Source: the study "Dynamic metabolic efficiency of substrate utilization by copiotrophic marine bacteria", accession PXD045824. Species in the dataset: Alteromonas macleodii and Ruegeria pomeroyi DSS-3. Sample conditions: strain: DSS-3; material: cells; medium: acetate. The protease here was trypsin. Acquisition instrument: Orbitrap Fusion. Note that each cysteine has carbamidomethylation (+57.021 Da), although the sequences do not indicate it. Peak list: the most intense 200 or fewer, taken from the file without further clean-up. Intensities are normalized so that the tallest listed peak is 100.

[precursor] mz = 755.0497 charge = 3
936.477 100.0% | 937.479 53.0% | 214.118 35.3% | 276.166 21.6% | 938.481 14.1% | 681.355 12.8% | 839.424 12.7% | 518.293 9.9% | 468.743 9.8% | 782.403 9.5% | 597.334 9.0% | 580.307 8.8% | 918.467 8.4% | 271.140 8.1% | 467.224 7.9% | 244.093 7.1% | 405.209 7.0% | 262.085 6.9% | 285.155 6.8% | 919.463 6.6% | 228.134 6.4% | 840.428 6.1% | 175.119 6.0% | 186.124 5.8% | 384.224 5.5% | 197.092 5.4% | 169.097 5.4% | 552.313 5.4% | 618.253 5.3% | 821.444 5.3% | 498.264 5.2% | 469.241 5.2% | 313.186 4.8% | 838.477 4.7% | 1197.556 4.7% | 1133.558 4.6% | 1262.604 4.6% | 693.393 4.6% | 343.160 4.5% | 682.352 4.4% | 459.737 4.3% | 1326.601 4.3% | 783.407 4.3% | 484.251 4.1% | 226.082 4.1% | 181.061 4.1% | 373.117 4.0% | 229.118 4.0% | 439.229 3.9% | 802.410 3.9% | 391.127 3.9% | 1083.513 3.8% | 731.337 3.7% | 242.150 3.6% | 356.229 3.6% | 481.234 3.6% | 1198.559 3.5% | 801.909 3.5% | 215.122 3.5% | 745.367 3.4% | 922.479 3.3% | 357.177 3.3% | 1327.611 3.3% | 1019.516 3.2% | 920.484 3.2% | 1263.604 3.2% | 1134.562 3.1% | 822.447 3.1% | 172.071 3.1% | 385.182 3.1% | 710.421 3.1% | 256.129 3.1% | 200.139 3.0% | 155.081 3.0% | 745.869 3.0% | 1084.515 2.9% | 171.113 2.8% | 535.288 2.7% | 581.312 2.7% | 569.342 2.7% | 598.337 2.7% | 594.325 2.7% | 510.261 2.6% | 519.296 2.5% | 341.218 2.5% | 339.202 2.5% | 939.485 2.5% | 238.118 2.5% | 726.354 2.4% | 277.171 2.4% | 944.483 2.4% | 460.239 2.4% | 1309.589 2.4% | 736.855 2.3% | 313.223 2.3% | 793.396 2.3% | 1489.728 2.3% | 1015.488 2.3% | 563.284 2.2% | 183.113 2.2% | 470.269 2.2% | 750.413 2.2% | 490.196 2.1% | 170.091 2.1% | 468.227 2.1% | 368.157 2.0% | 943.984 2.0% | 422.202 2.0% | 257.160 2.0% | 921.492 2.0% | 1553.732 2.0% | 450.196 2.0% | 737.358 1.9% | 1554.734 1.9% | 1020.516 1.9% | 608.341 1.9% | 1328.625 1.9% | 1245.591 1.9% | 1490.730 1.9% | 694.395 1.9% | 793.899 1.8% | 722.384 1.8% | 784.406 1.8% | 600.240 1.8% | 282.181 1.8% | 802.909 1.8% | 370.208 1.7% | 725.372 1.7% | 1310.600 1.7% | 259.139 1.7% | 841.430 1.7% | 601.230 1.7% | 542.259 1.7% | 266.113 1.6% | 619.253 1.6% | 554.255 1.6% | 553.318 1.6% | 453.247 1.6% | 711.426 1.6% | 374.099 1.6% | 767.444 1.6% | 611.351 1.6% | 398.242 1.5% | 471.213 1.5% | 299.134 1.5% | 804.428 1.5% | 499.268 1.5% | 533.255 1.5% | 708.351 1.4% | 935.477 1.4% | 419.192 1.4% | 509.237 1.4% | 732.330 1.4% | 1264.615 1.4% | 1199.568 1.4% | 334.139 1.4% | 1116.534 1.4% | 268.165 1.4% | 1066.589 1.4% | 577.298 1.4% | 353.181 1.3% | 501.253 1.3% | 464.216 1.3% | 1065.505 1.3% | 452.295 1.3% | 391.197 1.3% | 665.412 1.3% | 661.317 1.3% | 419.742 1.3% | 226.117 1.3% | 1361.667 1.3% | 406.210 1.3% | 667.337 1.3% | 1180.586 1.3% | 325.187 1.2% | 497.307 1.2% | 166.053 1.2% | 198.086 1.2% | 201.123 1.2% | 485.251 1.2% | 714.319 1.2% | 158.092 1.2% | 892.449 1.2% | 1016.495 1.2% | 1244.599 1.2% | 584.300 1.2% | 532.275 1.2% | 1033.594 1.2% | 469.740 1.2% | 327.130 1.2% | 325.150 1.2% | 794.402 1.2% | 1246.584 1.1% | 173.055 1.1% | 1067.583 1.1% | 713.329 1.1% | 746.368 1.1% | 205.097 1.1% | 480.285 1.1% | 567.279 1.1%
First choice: VNVGNIIGAVENM[Oxidation]PGTYLETR (confident)
Calculated mass: 2262.1314 Da; Precursor error: -1.8 ppm; Matched intensity: 76%; Backbone bonds with an ion: 19 of 20; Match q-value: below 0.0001; Taxon: Ruegeria pomeroyi; Precursor neutral mass: 2262.127 Da
Fragment ions: 155.081 = int(PG); 158.092 = y1-NH3; 171.113 = int(IG); 172.071 = int(GN); 175.119 = y1; 186.124 = a2; 197.092 = b2-NH3; 200.139 = int(NI-CO); 201.123 = int(VE-CO); 214.118 = b2; 215.122 = b2 isotope; 226.082 = int(EN-H2O); 228.134 = int(NI); 229.118 = int(VE); 238.118 = int(PGT-H2O); 242.150 = int(IGA); 244.093 = int(EN); 256.129 = int(PGT); 259.139 = y2-NH3; 262.085 = int(NM[Oxidation]); 271.140 = int(NVG); 276.166 = y2; 277.171 = y2 isotope; 285.155 = int(GNI); 313.186 = b3; 325.150 = int(VEN-H2O); 341.218 = int(NII); 343.160 = int(VEN); 353.181 = b4-NH3; 357.177 = int(GAVE); 370.208 = b4; 373.117 = int(ENM[Oxidation]-H2O); 384.224 = int(VGNI); 385.182 = int(NVGN); 391.127 = int(ENM[Oxidation]); 398.242 = int(GNII); 405.209 = y3; 406.210 = y3 isotope; 419.192 = int(PGTY); 459.737 = y8-H2O^2+; 460.239 = y8-H2O^2+ isotope; 467.224 = b5-NH3; 468.227 = b5-NH3 isotope; 468.743 = y8^2+; 469.241 = y8^2+ isotope; 469.740 = y8^2+ 2nd isotope; 484.251 = b5; 485.251 = b5 isotope; 490.196 = int(VENM[Oxidation]); 510.261 = y9-CH4SO^2+; 518.293 = y4; 519.296 = y4 isotope; 532.275 = int(PGTYL); 533.255 = y9-H2O^2+; 542.259 = y9^2+; 569.342 = a6; 580.307 = b6-NH3; 581.312 = b6-NH3 isotope; 597.334 = b6; 598.337 = b6 isotope; 661.317 = int(PGTYLE); 681.355 = y5; 693.393 = b7-NH3; 694.395 = b7-NH3 isotope; 710.421 = b7; 711.426 = b7 isotope; 750.413 = b8-NH3; 767.444 = b8; 782.403 = y6; 783.407 = y6 isotope; 784.406 = y6 2nd isotope; 821.444 = b9-NH3; 822.447 = b9-NH3 isotope; 838.477 = b9; 839.424 = y7; 840.428 = y7 isotope; 841.430 = y7 2nd isotope; 918.467 = y8-H2O; 919.463 = y8-H2O isotope; 936.477 = y8; 937.479 = y8 isotope; 938.481 = y8 2nd isotope; 939.485 = y8 3rd isotope; 1019.516 = y9-CH4SO; 1020.516 = y9-CH4SO isotope; 1065.505 = y9-H2O; 1066.589 = b11; 1067.583 = b11 isotope; 1083.513 = y9; 1084.515 = y9 isotope; 1133.558 = y10-CH4SO; 1134.562 = y10-CH4SO isotope; 1197.556 = y10; 1198.559 = y10 isotope; 1199.568 = y10 2nd isotope; 1262.604 = y11-CH4SO; 1263.604 = y11-CH4SO isotope; 1264.615 = y11-CH4SO 2nd isotope; 1326.601 = y11; 1327.611 = y11 isotope; 1328.625 = y11 2nd isotope; 1361.667 = y12-CH4SO; 1489.728 = y14-CH4SO; 1490.730 = y14-CH4SO isotope; 1553.732 = y14; 1554.734 = y14 isotope